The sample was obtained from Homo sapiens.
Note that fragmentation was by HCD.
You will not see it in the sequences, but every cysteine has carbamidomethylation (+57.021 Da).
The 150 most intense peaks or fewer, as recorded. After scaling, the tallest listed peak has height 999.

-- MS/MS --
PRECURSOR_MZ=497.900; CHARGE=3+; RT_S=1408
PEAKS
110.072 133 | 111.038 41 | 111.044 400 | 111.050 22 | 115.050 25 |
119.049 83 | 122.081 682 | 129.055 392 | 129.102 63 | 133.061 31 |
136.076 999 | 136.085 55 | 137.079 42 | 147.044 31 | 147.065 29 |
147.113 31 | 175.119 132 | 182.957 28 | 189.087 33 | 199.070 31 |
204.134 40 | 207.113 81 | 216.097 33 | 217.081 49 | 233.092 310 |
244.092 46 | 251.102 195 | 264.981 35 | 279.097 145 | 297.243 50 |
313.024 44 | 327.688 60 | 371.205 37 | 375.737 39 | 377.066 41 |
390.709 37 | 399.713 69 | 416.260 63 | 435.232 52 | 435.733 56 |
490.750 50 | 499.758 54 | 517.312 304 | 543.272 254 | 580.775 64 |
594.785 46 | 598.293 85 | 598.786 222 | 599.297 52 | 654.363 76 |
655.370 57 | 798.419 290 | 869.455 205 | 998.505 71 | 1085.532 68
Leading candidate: YN[Deamidated]QSEAGSHTLQR (confident, 99%)
PTMs: deamidation on N2
Elemental formula: C61H94N20O24
Monoisotopic mass: 1490.6750 Da
Intensity explained: 59%
Measured neutral mass: 1490.678 Da
Fragment matches:
110.072 imm. H
136.076 imm. Y
137.079 imm. Y isotope
175.119 y1
189.087 int. SE-28
199.070 int. SE-18
216.097 int. QS
217.081 int. SE
244.092 int. N[Deamidated]Q
251.102 a2
279.097 b2
327.688 y5^2+
371.205 y6^2+
390.709 y7-18^2+
399.713 y7^2+
416.260 y3
435.232 y8^2+
435.733 y8^2+ isotope
490.750 y9-18^2+
499.758 y9^2+
517.312 y4
543.272 y10^2+
598.293 y11-18^2+
598.786 y11-17^2+
654.363 y5
655.370 y5 isotope
798.419 y7
869.455 y8
998.505 y9
1085.532 y10